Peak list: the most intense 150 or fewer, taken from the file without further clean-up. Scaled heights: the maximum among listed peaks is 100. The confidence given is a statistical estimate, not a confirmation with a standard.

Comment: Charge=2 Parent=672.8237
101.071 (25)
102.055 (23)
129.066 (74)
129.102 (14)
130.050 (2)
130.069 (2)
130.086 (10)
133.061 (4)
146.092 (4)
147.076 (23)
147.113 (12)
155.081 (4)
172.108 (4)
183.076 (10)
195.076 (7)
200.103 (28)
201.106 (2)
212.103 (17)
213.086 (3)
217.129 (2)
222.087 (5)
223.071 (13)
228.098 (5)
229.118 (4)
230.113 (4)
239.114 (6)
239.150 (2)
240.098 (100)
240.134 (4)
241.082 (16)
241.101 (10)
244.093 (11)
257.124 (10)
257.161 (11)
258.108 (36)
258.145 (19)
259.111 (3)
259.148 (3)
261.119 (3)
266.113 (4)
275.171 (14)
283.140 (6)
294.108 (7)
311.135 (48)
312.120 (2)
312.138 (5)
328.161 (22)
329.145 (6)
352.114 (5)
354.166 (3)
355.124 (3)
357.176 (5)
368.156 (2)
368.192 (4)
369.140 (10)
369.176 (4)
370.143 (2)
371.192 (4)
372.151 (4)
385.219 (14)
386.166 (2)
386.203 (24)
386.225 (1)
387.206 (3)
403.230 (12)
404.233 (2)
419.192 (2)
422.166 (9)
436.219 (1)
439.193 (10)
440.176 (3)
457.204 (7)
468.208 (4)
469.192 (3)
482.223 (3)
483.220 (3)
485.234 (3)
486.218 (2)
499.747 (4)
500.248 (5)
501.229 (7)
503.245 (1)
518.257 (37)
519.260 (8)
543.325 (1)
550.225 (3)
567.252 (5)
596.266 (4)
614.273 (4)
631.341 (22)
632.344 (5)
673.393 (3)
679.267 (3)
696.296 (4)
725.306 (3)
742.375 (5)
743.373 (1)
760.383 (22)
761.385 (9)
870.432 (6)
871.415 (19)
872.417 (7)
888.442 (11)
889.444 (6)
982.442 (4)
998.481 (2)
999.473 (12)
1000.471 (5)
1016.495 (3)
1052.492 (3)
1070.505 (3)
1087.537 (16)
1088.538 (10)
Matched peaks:
101.071 → immonium Q
102.055 → a(1)
129.102 → y(1)-H2O
130.086 → y(1)-NH3
147.113 → y(1)
172.108 → internal QA-CO
200.103 → internal QA
201.106 → internal QA 13C
229.118 → internal ID
230.113 → a(2)
240.098 → b(2)-H2O
241.082 → b(2)-NH3
241.101 → b(2)-H2O 13C
244.093 → internal DQ
257.124 → internal QQ
257.161 → y(2)-H2O
258.108 → b(2)
258.145 → y(2)-NH3
259.111 → b(2) 13C
259.148 → y(2)-NH3 13C
275.171 → y(2)
311.135 → b(3)-H2O
312.120 → b(3)-NH3
312.138 → b(3)-H2O 13C
328.161 → internal QAQ
329.145 → b(3)
357.176 → internal IDQ
368.156 → internal QQE-H2O
371.192 → internal QEI
372.151 → internal DQQ
385.219 → y(3)-H2O
386.166 → internal QQE
386.203 → y(3)-NH3
386.225 → y(3)-H2O 13C
387.206 → y(3)-NH3 13C
403.230 → y(3)
404.233 → y(3) 13C
439.193 → b(4)-H2O
440.176 → b(4)-NH3
457.204 → b(4)
485.234 → internal IDQQ
486.218 → internal QEID
499.747 → y(8)-H2O²⁺
500.248 → y(4)-H2O
501.229 → y(4)-NH3
518.257 → y(4)
519.260 → y(4) 13C
567.252 → b(5)-H2O
631.341 → y(5)
632.344 → y(5) 13C
696.296 → b(6)-H2O
742.375 → y(6)-H2O
743.373 → y(6)-H2O 13C
760.383 → y(6)
761.385 → y(6) 13C
870.432 → y(7)-H2O
871.415 → y(7)-NH3
872.417 → y(7)-NH3 13C
888.442 → y(7)
889.444 → y(7) 13C
998.481 → y(8)-H2O
999.473 → y(8)-NH3
1000.471 → y(8)-NH3 13C
1016.495 → y(8)
1070.505 → y(9)-NH3
1087.537 → y(9)
1088.538 → y(9) 13C
Ranking:
1) EQAQQEIDQQK | 0.99
Mods: none | Calculated mass: 1343.6317 Da | Precursor error: +0.8 ppm | Bonds covered: 9 of 10 | Organism: Synechococcus elongatus | Neutral mass: 1343.633 Da | Residues the ladder does not order: E1-Q2

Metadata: This sample is of Synechococcus elongatus PCC 7942 = FACHB-805 origin. The study examines how thylakoid membranes and photosynthetic complexes are formed in the cyanobacterium Synechococcus elongatus PCC 7942. Thylakoid biogenesis was modulated by light: cultures were grown 14 days under growth light or high light, then the high-light culture was moved to low light for 5 days. Thylakoid membrane proteomes were compared across these stages by label-free quantification. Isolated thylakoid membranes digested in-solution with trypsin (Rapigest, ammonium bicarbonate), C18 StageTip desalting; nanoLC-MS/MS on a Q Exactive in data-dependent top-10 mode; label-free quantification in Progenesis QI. Experimental condition: strain: PCC 7942; material: isolated thylakoid membranes; genotype: wild type; medium: BG11; treatment: growth light (40 µmol photons m-2 s-1); time: 14 days. Proteolytic enzyme: trypsin. Data acquired on Q Exactive.